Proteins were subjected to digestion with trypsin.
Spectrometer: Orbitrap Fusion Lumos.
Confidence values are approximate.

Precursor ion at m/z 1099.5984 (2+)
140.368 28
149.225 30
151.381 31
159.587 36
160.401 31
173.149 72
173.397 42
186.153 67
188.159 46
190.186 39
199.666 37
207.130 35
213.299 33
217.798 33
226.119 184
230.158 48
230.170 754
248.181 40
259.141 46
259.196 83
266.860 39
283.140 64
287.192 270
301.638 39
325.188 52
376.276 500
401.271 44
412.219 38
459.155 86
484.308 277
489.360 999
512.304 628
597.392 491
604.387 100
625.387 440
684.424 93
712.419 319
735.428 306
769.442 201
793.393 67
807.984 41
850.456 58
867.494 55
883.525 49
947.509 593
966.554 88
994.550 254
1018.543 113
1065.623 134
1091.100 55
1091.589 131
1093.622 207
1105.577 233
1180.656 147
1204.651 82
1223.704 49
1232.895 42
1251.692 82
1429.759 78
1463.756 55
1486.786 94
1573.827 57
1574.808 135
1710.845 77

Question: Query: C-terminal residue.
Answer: Lysine (K)

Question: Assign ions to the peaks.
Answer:
m/z 376.276: y1 +K(+229.16)
m/z 489.360: y2 +L
m/z 604.387: y3 +D
m/z 735.428: y4 +M
m/z 850.456: y5 +D
m/z 947.509: y6 +P
m/z 1018.543: y7 +A
m/z 1105.577: y8 +S
m/z 1204.651: y9 +V
m/z 1429.759: y11 +PQ
m/z 1486.786: y12 +G
m/z 287.192: b1 +(+229.16)-G
m/z 512.304: b3 +PQ
m/z 625.387: b4 +I
m/z 712.419: b5 +S
m/z 769.442: b6 +G
m/z 994.550: b8 +PQ
m/z 1093.622: b9 +V
m/z 1180.656: b10 +S
m/z 1251.692: b11 +A
m/z 259.196: a1
m/z 484.308: a3
m/z 597.392: a4
m/z 684.424: a5
m/z 966.554: a8
m/z 1065.623: a9
m/z 226.119: internal PQ
m/z 283.140: internal GPQ
m/z 325.188: internal PQV
m/z 412.219: internal PQVS
m/z 459.155: internal PDMD
m/z 230.170: intact tag

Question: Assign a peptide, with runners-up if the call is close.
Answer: {"(+229.16)-GPQISGPQVSAPDMDLK(+229.16)": "high, 99%"}

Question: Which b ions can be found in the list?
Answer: b1, b3, b4, b5, b6, b8, b9, b10 and b11.

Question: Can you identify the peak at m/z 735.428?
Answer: m/z 735.428 is due to y4, that is, the last 4 residues (MDLK), charge 1+.